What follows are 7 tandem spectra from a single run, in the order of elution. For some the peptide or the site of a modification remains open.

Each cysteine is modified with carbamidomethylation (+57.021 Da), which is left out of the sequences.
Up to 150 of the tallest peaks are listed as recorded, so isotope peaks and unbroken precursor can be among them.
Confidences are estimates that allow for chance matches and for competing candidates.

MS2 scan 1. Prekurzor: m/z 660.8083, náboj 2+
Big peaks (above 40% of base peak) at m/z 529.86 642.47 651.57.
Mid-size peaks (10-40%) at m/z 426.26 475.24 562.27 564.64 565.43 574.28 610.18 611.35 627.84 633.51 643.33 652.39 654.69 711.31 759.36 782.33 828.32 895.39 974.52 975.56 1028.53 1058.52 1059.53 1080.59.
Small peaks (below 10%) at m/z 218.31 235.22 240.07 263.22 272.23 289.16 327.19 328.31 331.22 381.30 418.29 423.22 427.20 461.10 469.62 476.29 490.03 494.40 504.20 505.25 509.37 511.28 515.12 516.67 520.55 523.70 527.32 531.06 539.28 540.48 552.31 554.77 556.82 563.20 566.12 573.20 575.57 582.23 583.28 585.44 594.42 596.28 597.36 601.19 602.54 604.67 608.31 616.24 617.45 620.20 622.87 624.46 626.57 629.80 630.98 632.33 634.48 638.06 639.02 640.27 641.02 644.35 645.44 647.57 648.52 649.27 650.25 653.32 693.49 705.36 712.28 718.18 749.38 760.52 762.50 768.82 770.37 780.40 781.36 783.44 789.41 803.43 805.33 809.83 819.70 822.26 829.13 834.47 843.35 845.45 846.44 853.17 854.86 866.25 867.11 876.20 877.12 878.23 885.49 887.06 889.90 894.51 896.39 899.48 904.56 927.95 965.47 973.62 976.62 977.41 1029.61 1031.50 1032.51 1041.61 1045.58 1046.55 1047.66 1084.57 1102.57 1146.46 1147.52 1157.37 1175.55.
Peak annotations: 235.22 -> a2, 263.22 -> b2, 289.16 -> y2, 418.29 -> y3, 426.26 -> b3, 427.20 -> b3 M+1, 475.24 -> y4, 476.29 -> y4 M+1, 511.28 -> a4, 539.28 -> b4, 562.27 -> y5, 563.20 -> y5 M+1, 610.18 -> b5 or y10^2+, 780.40 -> y7, 781.36 -> y7 M+1
Proposed sequence: VYYLAM(ox)SGENR as its M+2 isotope
Est. probability: 0.25
Measured neutral mass: 1319.602 Da (M+2 peak)

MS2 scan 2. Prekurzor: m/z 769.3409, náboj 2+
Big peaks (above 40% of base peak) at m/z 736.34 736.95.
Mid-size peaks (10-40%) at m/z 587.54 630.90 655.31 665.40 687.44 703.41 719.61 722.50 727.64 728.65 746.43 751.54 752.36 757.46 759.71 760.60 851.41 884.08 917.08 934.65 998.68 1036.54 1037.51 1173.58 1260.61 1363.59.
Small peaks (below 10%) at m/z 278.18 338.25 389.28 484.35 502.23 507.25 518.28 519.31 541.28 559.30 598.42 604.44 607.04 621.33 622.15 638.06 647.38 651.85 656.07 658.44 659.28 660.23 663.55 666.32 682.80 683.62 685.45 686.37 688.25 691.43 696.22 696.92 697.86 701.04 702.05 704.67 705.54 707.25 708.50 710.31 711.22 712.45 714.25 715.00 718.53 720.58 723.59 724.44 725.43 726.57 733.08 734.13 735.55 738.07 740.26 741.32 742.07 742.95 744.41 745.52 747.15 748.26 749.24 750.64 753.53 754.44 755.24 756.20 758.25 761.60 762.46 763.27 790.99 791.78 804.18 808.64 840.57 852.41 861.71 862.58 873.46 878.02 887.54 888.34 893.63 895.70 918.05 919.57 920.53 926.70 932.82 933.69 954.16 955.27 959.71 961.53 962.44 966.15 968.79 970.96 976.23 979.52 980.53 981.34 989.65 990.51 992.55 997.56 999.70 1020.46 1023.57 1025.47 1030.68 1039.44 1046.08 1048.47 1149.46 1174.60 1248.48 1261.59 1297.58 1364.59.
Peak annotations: 389.28 -> y3, 518.28 -> y4, 519.31 -> y4 M+1, 587.54 -> y9^2+, 630.90 -> y10^2+, 665.40 -> y5, 666.32 -> y5 M+1, 851.41 -> y6, 852.41 -> y6 M+1, 961.53 -> y7-H2O, 979.52 -> y7, 980.53 -> y7 M+1, 1036.54 -> y8, 1037.51 -> y8 M+1, 1173.58 -> y9, 1174.60 -> y9 M+1, 1260.61 -> y10, 1261.59 -> y10 M+1
Proposed sequence: M(ox)QSHGQWFEVDR as its M+2 isotope
Est. probability: 0.90
Formula: C66H94N20O21S; Calculated mass: 1534.6623 Da; Intensity explained: 16%; Measured neutral mass: 1536.667 Da (M+2 peak); Order not shown by the fragments: M1-Q2, V10-R12

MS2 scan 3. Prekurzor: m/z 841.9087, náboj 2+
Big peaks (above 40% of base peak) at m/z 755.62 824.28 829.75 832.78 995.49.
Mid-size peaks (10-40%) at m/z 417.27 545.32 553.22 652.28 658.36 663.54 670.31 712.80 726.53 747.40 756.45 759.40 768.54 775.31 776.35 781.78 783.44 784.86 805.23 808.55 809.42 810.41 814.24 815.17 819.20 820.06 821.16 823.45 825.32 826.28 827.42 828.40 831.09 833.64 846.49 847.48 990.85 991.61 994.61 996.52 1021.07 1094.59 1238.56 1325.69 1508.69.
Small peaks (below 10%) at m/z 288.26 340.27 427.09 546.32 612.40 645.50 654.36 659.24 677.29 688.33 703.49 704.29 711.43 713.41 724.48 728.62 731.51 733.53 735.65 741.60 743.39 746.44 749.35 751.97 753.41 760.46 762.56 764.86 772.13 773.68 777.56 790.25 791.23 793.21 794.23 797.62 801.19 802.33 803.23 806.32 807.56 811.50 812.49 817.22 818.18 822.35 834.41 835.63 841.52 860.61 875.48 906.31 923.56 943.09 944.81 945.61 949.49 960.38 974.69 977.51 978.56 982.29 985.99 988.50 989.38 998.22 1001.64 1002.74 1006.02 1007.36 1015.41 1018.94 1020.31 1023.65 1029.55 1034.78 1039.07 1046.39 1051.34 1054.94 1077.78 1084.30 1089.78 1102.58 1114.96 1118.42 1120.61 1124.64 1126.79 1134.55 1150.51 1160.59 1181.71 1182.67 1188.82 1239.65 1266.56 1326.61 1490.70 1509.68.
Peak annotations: 288.26 -> y2, 340.27 -> b3-H2O, 417.27 -> y3, 427.09 -> b4-H2O, 545.32 -> y4, 546.32 -> y4 M+1, 658.36 -> y5, 659.24 -> y5 M+1, 670.31 -> b7-H2O, 688.33 -> b7, 759.40 -> y6, 760.46 -> y6 M+1, 832.78 -> parent-NH3^2+, 846.49 -> y7, 847.48 -> y7 M+1, 1118.42 -> b11-H2O
Proposed sequence: EEVSGSVM(ox)STLQELR as its M+2 isotope
Est. probability: 0.99
Formula: C68H117N19O28S; Calculated mass: 1679.8036 Da; Intensity explained: 16%; Measured neutral mass: 1681.803 Da (M+2 peak); Order not shown by the fragments: E1-V7, L14-R15

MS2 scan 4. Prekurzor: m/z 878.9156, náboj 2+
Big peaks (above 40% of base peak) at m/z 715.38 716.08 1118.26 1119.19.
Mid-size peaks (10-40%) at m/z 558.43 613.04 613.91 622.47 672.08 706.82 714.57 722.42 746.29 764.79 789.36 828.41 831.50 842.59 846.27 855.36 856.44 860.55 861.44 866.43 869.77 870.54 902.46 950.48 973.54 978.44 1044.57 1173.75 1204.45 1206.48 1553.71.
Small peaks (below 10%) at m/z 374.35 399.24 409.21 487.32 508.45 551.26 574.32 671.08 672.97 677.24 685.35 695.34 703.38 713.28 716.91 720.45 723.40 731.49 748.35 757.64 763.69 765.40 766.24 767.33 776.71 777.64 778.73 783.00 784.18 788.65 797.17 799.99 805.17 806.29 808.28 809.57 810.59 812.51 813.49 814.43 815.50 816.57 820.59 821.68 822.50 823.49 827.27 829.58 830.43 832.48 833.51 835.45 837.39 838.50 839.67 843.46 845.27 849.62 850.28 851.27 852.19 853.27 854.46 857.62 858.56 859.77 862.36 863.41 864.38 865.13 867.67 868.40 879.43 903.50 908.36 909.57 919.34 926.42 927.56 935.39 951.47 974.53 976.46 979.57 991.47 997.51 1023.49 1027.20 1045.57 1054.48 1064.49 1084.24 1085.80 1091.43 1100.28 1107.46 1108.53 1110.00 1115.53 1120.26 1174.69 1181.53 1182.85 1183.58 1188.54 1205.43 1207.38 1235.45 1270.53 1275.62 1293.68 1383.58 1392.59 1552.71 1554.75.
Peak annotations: 374.35 -> y4, 574.32 -> y6, 685.35 -> y7-H2O, 703.38 -> y7, 831.50 -> y8, 832.48 -> y8 M+1, 853.27 -> b8, 869.77 -> parent-NH3^2+, 902.46 -> y9, 903.50 -> y9 M+1, 973.54 -> y10, 974.53 -> y10 M+1, 1044.57 -> y11, 1045.57 -> y11 M+1, 1173.75 -> y12, 1174.69 -> y12 M+1, 1181.53 -> b11
Proposed sequence: GFM(ox)ETEAAAQESLGLGK as its M+2 isotope
Est. probability: 0.90
Formula: C74H119N19O28S; Calculated mass: 1753.8193 Da; Intensity explained: 13%; Measured neutral mass: 1755.817 Da (M+2 peak); Order not shown by the fragments: G1-T5, S12-L13, G14-K17

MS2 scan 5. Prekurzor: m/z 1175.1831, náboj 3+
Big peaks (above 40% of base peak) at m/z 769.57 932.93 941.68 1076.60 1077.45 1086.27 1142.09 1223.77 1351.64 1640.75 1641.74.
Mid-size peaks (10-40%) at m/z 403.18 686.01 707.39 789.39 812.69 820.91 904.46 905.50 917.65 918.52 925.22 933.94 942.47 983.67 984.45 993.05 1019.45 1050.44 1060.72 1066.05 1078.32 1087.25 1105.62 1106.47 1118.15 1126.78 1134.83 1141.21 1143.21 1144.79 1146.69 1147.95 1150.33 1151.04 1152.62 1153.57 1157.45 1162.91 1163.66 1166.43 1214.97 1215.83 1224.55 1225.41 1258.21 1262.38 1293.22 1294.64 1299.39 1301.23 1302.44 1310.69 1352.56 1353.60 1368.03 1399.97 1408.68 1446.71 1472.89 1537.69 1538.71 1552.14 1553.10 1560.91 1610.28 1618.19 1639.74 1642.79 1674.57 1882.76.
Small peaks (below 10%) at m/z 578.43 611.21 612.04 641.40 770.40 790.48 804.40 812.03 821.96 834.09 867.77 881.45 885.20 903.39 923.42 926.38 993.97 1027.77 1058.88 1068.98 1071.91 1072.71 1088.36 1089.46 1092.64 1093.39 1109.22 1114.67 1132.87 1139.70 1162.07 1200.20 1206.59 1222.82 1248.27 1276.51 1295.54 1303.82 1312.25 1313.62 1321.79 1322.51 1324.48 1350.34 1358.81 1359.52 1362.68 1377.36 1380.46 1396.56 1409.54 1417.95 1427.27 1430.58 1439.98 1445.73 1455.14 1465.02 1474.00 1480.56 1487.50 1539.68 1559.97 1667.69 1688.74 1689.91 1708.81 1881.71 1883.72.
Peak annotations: 403.18 -> y3, 578.43 -> b5, 707.39 -> b6, 769.57 -> y14^2+, 789.39 -> y7, 790.48 -> y7 M+1, 834.09 -> y15^2+, 904.46 -> y8, 941.68 -> y17^2+, 1019.45 -> y9, 1076.60 -> y10, 1077.45 -> y10 M+1, 1142.09 -> b20-H2O^2+, 1151.04 -> b20^2+, 1206.59 -> y11-NH3, 1223.77 -> y11, 1294.64 -> y12, 1295.54 -> y12 M+1, 1310.69 -> b23^2+, 1351.64 -> y13, 1352.56 -> y13 M+1, 1396.56 -> b25^2+, 1537.69 -> y14, 1538.71 -> y14 M+1, 1641.74 -> b14, 1642.79 -> b14 M+1, 1882.76 -> y17, 1883.72 -> y17 M+1
Proposed sequence: HIDLVEGDEGRM(ox)CIN(deam)TEWGAFGDDGSLEDIR
Est. probability: 0.75
Also possible: HIDLVEGDEGRM(ox)CINTEWGAFGDDGSLEDIR as its M+1 isotope 0.15
Measured neutral mass: 3522.527 Da

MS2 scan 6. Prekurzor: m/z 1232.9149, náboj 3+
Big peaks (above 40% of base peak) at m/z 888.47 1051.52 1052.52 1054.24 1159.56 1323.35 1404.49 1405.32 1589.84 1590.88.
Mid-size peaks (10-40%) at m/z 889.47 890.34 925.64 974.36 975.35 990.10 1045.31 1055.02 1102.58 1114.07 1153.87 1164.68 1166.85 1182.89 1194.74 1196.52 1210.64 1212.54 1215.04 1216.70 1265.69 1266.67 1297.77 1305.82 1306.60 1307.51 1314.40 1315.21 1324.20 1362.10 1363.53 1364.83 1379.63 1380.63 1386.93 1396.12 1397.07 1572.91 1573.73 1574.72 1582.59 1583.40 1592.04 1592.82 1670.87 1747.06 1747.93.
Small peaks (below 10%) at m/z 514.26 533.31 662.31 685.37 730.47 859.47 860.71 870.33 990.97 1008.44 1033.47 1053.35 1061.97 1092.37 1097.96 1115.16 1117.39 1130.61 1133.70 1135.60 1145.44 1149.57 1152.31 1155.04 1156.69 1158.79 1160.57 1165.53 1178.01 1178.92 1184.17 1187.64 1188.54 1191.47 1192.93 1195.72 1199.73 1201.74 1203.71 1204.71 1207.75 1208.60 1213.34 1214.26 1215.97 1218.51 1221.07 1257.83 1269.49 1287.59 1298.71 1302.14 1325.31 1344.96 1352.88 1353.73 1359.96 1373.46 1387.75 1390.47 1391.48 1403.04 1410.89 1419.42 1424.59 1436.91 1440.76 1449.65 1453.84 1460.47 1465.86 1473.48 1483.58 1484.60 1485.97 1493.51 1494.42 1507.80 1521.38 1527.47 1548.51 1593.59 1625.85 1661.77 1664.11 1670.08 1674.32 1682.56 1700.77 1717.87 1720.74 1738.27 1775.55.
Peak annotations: 514.26 -> b5, 533.31 -> y5, 662.31 -> y6, 730.47 -> b7, 888.47 -> y8, 889.47 -> y8 M+1, 925.64 -> b17^2+, 974.36 -> b9, 975.35 -> b9 M+1, 990.10 -> b18^2+, 1033.47 -> y9-H2O, 1051.52 -> y9, 1052.52 -> y9 M+1, 1054.24 -> b19^2+, 1102.58 -> b10 or b20^2+, 1164.68 -> y10, 1165.53 -> y10 M+1, 1265.69 -> y11, 1266.67 -> b23^2+, 1297.77 -> y23^2+, 1306.60 -> b12, 1307.51 -> b12 M+1, 1323.35 -> b24^2+, 1362.10 -> y24^2+, 1363.53 -> b13, 1379.63 -> y12, 1380.63 -> y12 M+1, 1404.49 -> b25^2+, 1419.42 -> y25^2+, 1589.84 -> y14, 1590.88 -> y14 M+1, 1625.85 -> b29^2+, 1670.08 -> y30^2+, 1717.87 -> y15, 1720.74 -> b16, 1747.06 -> b31^2+, 1775.55 -> b32^2+
Proposed sequence: YGHGVSEEDKGFGPIFEEQPINTIYPEESLEGK as its M+1 isotope
Est. probability: 0.90
Formula: C166H243N39O57; Calculated mass: 3694.7315 Da; Intensity explained: 45%; Measured neutral mass: 3695.723 Da (M+1 peak); Order not shown by the fragments: Y1-H3, G4-V5, S6-E7, G11-F12, P14-F16, P20-I21, P26-E27, L30-E31

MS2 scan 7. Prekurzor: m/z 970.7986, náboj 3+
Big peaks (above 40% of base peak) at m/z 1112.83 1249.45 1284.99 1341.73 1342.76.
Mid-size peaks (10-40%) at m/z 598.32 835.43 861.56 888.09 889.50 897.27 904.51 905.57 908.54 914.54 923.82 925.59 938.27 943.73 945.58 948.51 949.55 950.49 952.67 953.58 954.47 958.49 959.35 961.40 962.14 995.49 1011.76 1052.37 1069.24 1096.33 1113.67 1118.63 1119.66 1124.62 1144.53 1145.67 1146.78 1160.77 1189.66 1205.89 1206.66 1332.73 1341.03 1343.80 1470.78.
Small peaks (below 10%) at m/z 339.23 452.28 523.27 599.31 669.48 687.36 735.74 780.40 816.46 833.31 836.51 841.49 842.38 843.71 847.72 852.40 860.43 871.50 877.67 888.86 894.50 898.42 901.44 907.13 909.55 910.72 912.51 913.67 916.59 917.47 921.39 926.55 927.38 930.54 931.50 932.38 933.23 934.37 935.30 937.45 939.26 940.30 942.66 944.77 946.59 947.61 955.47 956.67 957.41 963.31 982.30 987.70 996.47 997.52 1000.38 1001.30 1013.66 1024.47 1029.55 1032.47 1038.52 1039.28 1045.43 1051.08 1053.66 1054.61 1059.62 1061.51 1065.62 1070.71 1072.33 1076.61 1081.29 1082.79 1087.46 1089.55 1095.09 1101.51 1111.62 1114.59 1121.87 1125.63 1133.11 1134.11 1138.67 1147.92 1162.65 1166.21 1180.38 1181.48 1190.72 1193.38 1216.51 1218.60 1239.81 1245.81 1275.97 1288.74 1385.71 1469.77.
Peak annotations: 687.36 -> b6, 835.43 -> y7, 836.51 -> y7 M+1, 861.56 -> b16^2+, 888.09 -> b17-H2O^2+, 889.50 -> b8, 897.27 -> b17^2+, 912.51 -> y17^2+, 925.59 -> b18^2+, 930.54 -> y8-H2O, 948.51 -> y8, 949.55 -> y8 M+1, 1011.76 -> y19^2+, 1061.51 -> y9, 1069.24 -> y20^2+, 1087.46 -> b10, 1096.33 -> b21^2+, 1112.83 -> y21^2+, 1118.63 -> y10, 1119.66 -> y10 M+1, 1189.66 -> y11, 1190.72 -> y11 M+1, 1205.89 -> y22^2+, 1216.51 -> b11, 1249.45 -> y23^2+, 1284.99 -> y24^2+, 1288.74 -> y12, 1341.03 -> y25^2+, 1385.71 -> y13
Proposed sequence: TQLASWSDPTEETGPVAGILDTETLEK with a sodium ion in place of a proton (+21.982 Da); the site is not settled
Est. probability: 0.90
Measured neutral mass: 2909.374 Da

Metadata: The sample originates from Mus musculus. Sample conditions: strain: C57BL/6; material: brain cortex. The peptides come from proteins digested with trypsin. Instrument and fragmentation method: Orbitrap Fusion Lumos, CID. Fragment tolerance: 0.5 m/z.